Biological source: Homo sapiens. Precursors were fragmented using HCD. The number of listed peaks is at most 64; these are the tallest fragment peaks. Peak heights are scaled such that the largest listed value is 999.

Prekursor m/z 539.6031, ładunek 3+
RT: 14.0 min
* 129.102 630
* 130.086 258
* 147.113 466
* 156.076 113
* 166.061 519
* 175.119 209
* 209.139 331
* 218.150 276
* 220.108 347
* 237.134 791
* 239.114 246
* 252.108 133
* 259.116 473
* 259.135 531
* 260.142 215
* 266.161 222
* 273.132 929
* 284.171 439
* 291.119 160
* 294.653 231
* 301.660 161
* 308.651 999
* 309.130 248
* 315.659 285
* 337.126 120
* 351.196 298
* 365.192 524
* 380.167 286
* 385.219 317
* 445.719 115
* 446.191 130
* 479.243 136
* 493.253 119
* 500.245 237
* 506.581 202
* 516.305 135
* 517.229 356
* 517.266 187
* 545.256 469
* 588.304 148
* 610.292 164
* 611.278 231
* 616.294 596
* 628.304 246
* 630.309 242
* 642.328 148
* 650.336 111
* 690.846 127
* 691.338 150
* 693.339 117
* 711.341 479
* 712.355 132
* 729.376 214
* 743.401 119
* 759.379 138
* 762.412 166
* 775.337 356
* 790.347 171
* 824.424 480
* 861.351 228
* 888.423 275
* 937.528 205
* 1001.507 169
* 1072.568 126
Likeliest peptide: VHNGHALLM(ox)QDTHK, almost certain
Modifications: oxidation on M9
Elemental formula: C68H109N23O21S
Precursor error: -0.9 ppm
Bond coverage: 11 of 13
From protein: Bifunctional 3'-phosphoadenosine 5'-phosphosulfate synthase 1 (PAPSS1, O43252)
Peak annotations:
129.10	y(1)-H2O
130.09	y(1)-NH3
147.11	y(1)
209.14	a(2)
237.13	b(2)
239.11	internal TH
252.11	internal HN
266.16	y(2)-H2O
273.13	b(5)²⁺
284.17	y(2)
308.65	b(6)²⁺
309.13	internal HNG
365.19	b(7)²⁺
380.17	internal NGHA
385.22	y(3)
446.19	internal HNGH
500.25	y(4)
506.58	y(13)³⁺
517.27	a(5)
545.26	b(5)
610.29	y(5)-H2O
611.28	y(5)-NH3
616.29	b(6)
628.30	y(5)
711.34	y(6)-CH4SO
712.36	b(7)-NH3
729.38	b(7)
775.34	y(6)
824.42	y(7)-CH4SO
888.42	y(7)
1001.51	y(8)